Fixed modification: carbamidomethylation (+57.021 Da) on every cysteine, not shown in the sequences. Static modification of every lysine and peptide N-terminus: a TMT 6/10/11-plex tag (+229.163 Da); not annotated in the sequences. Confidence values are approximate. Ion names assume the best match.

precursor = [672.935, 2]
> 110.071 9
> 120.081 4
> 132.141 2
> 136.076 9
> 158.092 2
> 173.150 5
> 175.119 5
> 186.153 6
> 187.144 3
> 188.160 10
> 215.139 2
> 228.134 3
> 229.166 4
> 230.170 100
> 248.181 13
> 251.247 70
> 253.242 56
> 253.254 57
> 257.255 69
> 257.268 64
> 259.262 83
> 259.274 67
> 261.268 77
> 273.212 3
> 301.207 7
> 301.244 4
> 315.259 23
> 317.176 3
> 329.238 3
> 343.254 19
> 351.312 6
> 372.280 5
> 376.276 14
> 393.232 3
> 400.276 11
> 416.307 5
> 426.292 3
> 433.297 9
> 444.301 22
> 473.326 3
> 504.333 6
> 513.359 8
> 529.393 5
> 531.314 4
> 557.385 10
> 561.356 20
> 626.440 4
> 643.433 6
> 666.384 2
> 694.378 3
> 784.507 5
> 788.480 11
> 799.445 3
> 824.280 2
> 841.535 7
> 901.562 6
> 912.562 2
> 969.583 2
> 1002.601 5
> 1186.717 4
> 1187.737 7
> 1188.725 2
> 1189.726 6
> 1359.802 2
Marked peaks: y1 = 376.276, y2 = 433.297, y3 = 504.333, y4 = 561.356, y6 = 788.480, y7 = 901.562, y8 = 1002.601, b1 = 343.254, b2 = 444.301, b3 = 557.385, b5 = 784.507, b6 = 841.535, b7 = 912.562, b8 = 969.583, b2-H2O = 426.292, a1 = 315.259, a2 = 416.307, a3 = 529.393, whole tag = 230.170
Possible identities:
#1 LTLNLGAGK | firm, 99%
Modifications: only the fixed ones
Molecular formula: C55[13C]8H111N13[15N]2O16
Share of listed intensity explained: 28%
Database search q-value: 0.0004

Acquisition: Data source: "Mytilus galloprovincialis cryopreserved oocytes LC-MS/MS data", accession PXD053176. The sample analysed here came from Mytilus galloprovincialis. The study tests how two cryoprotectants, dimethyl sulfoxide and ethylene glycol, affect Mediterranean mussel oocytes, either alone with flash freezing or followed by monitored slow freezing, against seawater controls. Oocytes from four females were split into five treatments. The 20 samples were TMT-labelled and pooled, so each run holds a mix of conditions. Experimental condition: material: oocytes; multiplexed conditions: seawater control, DMSO 1.5 M, ethylene glycol 1.5 M, each cryoprotectant with flash freezing or monitored slow freezing; fraction: 8. Protease: trypsin. Mass spectrometer: LTQ Orbitrap Elite.